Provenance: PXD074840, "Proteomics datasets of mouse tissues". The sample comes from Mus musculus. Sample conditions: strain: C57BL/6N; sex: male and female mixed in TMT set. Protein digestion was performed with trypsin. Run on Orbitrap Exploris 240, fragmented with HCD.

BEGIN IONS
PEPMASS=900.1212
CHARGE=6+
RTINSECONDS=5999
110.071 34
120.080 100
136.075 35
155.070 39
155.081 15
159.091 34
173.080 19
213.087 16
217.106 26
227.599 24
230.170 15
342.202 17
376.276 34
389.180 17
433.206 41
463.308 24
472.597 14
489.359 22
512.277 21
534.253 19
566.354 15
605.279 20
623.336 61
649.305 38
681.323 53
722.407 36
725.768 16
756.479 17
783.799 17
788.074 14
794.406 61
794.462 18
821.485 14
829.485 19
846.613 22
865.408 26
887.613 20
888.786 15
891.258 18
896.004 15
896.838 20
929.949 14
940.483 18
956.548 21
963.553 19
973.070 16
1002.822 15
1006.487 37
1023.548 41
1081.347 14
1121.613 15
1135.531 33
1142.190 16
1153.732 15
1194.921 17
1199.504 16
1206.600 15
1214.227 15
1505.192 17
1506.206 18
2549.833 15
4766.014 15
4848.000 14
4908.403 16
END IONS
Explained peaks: [(120.08, "immonium F"), (794.41, "b5"), (623.34, "y3"), (681.32, "b4"), (1023.55, "y7"), (433.21, "internal DFVA"), (1006.49, "b7"), (722.41, "y4"), (136.08, "immonium Y"), (376.28, "y1"), (1135.53, "b15 2+"), (463.31, "y2"), (512.28, "y7 2+"), (534.25, "b3"), (940.48, "b12 2+"), (389.18, "internal PYQ"), (342.20, "internal LVE"), (230.17, "intact tag"), (566.35, "internal PLLLE")]
Best candidate: [TMT6plex]-GC[Carbamidomethyl]SFLPDPYQK[TMT6plex]QC[Carbamidomethyl]DDFVAEYEPLLLEILVEVMDPGFVC[Carbamidomethyl]SK[TMT6plex]
Match probability: 0.90
Alternatives: none
Theoretical neutral mass: 5394.6821 Da
Precursor mass error: +0.3 ppm
Intensity explained: 44%
Cleavages seen: 11 of 39
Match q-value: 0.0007
Protein: Prosaposin (Psap, Q61207)
Species: Mus musculus
Stretches of unproven order: G1-S3, P6-D7, P8-Q12, C13-D15, F16-D33, P34-F36